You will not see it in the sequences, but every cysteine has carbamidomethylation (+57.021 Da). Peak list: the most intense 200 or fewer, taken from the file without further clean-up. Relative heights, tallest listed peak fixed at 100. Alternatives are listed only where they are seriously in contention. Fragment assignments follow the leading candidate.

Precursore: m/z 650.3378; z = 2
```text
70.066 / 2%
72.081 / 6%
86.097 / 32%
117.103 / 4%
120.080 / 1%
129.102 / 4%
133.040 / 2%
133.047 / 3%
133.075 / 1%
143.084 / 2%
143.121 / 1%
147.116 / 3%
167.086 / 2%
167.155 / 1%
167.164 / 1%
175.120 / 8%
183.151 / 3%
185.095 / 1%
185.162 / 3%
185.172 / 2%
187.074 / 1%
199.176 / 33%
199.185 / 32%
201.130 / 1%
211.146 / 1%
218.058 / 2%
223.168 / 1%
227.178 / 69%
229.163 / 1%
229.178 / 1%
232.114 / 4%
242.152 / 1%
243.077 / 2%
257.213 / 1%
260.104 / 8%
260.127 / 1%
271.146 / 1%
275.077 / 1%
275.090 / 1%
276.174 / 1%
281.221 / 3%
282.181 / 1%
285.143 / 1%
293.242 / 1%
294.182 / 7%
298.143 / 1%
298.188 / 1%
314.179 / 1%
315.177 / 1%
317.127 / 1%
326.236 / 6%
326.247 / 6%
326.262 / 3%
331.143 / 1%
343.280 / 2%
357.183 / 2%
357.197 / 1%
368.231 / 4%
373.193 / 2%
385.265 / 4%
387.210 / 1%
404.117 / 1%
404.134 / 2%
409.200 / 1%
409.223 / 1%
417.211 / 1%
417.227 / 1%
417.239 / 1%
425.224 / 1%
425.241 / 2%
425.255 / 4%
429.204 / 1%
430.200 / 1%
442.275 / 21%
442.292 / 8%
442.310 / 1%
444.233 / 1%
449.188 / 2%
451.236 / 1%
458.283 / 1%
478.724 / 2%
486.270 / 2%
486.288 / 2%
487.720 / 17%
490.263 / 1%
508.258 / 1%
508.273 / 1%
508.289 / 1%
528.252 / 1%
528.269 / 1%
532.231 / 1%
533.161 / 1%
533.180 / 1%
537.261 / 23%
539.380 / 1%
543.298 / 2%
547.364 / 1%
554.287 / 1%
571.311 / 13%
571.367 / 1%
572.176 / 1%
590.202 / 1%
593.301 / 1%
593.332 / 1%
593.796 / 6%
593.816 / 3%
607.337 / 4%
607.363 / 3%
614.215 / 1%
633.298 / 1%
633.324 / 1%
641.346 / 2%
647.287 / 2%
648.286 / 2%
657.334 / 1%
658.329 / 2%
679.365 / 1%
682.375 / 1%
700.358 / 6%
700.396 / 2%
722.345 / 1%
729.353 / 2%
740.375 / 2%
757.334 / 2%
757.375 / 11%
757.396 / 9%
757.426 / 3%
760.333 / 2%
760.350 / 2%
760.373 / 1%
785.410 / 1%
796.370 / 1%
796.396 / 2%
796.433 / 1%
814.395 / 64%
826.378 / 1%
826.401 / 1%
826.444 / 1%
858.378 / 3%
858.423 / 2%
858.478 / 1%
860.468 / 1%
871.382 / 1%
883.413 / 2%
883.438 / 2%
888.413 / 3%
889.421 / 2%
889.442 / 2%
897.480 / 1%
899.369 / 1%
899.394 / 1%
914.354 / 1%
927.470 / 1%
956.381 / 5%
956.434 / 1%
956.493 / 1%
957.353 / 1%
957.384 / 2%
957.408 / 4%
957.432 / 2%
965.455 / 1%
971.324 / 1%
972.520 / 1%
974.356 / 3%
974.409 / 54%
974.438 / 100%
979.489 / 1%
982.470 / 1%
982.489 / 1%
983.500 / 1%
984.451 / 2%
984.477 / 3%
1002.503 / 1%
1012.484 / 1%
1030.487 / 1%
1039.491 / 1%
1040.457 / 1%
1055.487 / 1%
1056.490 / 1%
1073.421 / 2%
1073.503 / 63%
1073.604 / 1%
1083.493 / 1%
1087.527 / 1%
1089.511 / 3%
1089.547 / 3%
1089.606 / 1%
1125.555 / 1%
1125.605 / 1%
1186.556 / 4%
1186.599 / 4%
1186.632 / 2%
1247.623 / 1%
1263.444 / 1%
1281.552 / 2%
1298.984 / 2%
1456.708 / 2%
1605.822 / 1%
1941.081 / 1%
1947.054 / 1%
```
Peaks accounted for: 175.120 [y1]; 442.275 [y4]; 571.311 [y5]; 700.358 [y6]; 757.375 [y7]; 814.395 [y8]; 974.438 [y9]; 487.720 [y9(2+)]; 1073.503 [y10]; 537.261 [y10(2+)]; 1186.599 [y11]; 593.796 [y11(2+)]; 227.178 [b2]; 326.247 [b3]; 486.270 [b4]; 543.298 [b5]; 729.353 [b7]; 1012.484 [b10]; 1125.555 [b11]; 368.231 [y3-NH3]; 425.255 [y4-NH3]; 554.287 [y5-NH3]; 796.396 [y8-H2O]; 956.434 [y9-H2O]; 957.408 [y9-NH3]; 478.724 [y9-H2O(2+)]; 1055.487 [y10-H2O]; 528.252 [y10-H2O(2+)]; 984.477 [a10]; 641.346 [prec-H2O(2+)]; 218.058 [CG internal]; 260.104 [VC internal]; 317.127 [VCG internal]; 70.066 [imm. P]; 72.081 [imm. V]; 86.097 [imm. L/I]; 1056.490 [y10-H2O+i]
Candidates: {"LLVCGGEEGPLR": 0.99}
Modifications: only the fixed ones
Error: -3.2 ppm

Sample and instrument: Species sampled: Streptomyces globisporus. Streptomyces isolates from the rhizosphere of wild medicinal plants are screened for novel bioactive compounds, with shotgun proteomics used to support discovery and characterization. Isolates were grown in ISP-4 broth for three days and their intracellular proteins were profiled. Proteins were cut into peptides with trypsin. MS instrument: TripleTOF 5600.